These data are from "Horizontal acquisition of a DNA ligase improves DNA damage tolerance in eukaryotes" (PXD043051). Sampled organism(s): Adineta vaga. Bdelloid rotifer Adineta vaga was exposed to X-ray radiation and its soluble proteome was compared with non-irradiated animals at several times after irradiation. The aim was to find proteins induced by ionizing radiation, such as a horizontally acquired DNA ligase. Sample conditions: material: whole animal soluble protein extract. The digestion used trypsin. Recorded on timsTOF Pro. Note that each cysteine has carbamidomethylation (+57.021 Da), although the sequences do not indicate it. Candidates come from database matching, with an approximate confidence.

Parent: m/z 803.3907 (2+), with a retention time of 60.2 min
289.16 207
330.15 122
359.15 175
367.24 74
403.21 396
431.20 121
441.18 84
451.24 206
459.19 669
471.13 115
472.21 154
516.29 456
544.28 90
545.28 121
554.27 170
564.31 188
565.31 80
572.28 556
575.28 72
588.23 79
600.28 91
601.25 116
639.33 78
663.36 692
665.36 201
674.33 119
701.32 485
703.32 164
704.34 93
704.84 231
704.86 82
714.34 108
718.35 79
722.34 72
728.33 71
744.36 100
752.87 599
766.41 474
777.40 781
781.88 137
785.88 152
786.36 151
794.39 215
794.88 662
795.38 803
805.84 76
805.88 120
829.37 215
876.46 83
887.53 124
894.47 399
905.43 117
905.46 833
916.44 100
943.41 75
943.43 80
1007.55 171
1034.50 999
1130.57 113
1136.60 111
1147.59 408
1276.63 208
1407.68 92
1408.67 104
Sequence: TPMELEQNFLNNR - secure
Modifications: none | Molecular formula: C68H108N20O23S | Calculated mass: 1604.7617 Da | Mass error: +3.2 ppm | Bonds covered: 11 of 12 | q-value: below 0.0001 | Observed mass: 1604.767 Da | Residues whose order the peaks leave open: N12-R13
Peak labels: 289.16 (y2); 330.15 (b3); 403.21 (y3); 431.20 (a4); 441.18 (b4-18); 459.19 (b4); 516.29 (y4); 544.28 (a5); 554.27 (b5-18); 572.28 (b5); 663.36 (y5); 701.32 (b6); 704.34 (y11^2+); 728.33 (internal-PMELEQ); 744.36 (y12-17^2+); 752.87 (y12^2+); 777.40 (y6); 794.39 (p-18^2+); 794.88 (p-17^2+); 795.38 (p-17^2+ M+1); 829.37 (b7); 905.46 (y7); 1034.50 (y8); 1130.57 (y9-17); 1147.59 (y9); 1276.63 (y10); 1407.68 (y11); 1408.67 (y11 M+1)